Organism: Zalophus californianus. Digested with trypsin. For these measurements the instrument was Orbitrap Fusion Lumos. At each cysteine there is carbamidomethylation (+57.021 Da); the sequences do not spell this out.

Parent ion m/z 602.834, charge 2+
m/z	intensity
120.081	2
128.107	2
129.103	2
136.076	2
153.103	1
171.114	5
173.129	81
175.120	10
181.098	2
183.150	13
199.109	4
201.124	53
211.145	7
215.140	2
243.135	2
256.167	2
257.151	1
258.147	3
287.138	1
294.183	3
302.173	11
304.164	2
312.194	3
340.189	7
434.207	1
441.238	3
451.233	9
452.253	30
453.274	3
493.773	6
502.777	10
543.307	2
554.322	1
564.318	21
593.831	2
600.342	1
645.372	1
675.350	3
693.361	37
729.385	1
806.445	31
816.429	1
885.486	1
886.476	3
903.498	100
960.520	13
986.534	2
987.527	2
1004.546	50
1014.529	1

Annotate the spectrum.
175.120 is y1 | 304.164 is y2 | 451.233 is y3 | 564.318 is y4 | 693.361 is y5 | 806.445 is y6 | 903.498 is y7 | 452.253 is y7^2 | 1004.546 is y8 | 502.777 is y8^2 | 201.124 is b2 | 302.173 is b3 | 287.138 is y2-NH3 | 434.207 is y3-NH3 | 675.350 is y5-H2O | 885.486 is y7-H2O | 886.476 is y7-NH3 | 986.534 is y8-H2O | 987.527 is y8-NH3 | 493.773 is y8-H2O^2 | 543.307 is y9-H2O^2 | 173.129 is a2 | 593.831 is precursor-H2O^2 | 171.114 is internal TP-CO | 181.098 is internal TP-H2O | 183.150 is internal PL-CO | 199.109 is internal TP | 211.145 is internal PL | 215.140 is internal LE-CO | 243.135 is internal LE | 294.183 is internal TPL-H2O | 312.194 is internal TPL | 340.189 is internal PLE | 441.238 is internal TPLE | 453.274 is internal PLEL | 600.342 is internal PLELF | 729.385 is internal PLELFE | 120.081 is imm F

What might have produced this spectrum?
TVTPLELFER (confidence 0.99)